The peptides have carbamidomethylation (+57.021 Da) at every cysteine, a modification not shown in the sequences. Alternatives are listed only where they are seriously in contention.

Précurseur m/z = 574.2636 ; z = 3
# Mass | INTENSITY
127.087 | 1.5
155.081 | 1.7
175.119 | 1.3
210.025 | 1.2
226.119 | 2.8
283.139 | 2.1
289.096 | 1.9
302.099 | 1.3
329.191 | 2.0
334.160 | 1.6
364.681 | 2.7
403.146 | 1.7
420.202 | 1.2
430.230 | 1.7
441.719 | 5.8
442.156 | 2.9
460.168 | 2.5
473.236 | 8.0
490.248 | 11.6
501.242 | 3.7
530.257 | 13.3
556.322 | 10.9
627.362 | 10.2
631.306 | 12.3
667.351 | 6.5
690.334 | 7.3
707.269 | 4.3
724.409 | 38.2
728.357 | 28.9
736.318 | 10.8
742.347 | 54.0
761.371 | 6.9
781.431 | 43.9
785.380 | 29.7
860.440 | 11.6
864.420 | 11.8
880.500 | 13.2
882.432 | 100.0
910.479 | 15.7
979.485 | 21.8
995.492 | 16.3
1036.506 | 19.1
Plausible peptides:
1) N(deam)GETGPQGPPGPTGPGGDK (90%)
Elemental formula: C71H109N21O29; Calculated monoisotopic mass: 1719.7700 Da; Precursor mass error: -0.6 ppm; Taxon: Homo sapiens; Measured neutral mass: 1719.769 Da; Residues whose order the peaks leave open: N1-E3, P6-Q7, P15-K19
Marked peaks:
| m/z | ion |
|---|---|
| 473.236 | y5 |
| 530.257 | y6 |
| 631.306 | y7 |
| 728.357 | y8 |
| 364.681 | y8 2+ |
| 785.380 | y9 |
| 882.432 | y10 |
| 441.719 | y10 2+ |
| 979.485 | y11 |
| 490.248 | y11 2+ |
| 1036.506 | y12 |
| 302.099 | b3 |
| 403.146 | b4 |
| 460.168 | b5 |
| 864.420 | y10-H2O |
| 442.156 | b5-H2O |
| 127.087 | int GP-CO |
| 155.081 | int GP |
| 226.119 | int PQ |
| 283.139 | int GPQ |

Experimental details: Derived from Homo sapiens. Decellularized tissue sections; ECM enriched, solubilized in 8 M urea, reduced, alkylated, Lys-C and trypsin digested; label-free nanoUPLC-MS/MS (Orbitrap), Mascot search. Experimental condition: clinical group: ovarian cancer metastasis; extract: ECM enrichment, urea solubilization, trypsin digest. Protease used: trypsin. Instrument = Q Exactive.